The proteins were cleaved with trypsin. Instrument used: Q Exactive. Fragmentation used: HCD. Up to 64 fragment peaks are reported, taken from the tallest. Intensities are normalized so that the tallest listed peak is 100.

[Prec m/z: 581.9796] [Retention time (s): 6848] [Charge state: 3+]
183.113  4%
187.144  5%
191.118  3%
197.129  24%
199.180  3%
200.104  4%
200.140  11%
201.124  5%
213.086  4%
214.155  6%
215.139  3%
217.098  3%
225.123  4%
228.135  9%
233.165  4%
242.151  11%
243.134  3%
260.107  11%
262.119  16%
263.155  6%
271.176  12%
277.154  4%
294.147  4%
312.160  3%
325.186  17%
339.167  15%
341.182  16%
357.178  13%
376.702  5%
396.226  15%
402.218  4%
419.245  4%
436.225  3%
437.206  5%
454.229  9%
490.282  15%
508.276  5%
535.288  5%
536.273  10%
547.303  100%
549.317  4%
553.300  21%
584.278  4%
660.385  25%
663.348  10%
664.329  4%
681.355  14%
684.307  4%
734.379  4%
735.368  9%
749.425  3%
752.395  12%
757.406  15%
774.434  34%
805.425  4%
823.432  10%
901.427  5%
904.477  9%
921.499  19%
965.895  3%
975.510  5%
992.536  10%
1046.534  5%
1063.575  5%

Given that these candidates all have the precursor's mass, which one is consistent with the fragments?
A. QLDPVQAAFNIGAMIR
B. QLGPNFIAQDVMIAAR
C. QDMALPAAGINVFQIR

A

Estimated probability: 99%
Annotated peaks:
  197.129 internal PV
  200.104 internal QA
  200.140 internal VQ-28
  213.086 internal DP
  214.155 a2
  225.123 b2-17
  228.135 internal VQ
  242.151 b2
  260.107 internal GAM
  262.119 internal FN
  271.176 y2-17
  325.186 internal PVQ
  339.167 b3-18
  357.178 b3
  396.226 internal PVQA
  402.218 y3-17
  419.245 y3
  436.225 b4-18
  437.206 b4-17
  454.229 b4
  490.282 y4
  535.288 b5-18
  536.273 b5-17
  547.303 y5
  553.300 b5
  660.385 y6
  663.348 b6-18
  664.329 b6-17
  681.355 b6
  734.379 b7-18
  735.368 b7-17
  752.395 b7
  757.406 y7-17
  774.434 y7
  805.425 b8-18
  823.432 b8
  904.477 y8-17
  921.499 y8
  975.510 y9-17
  992.536 y9
  1063.575 y10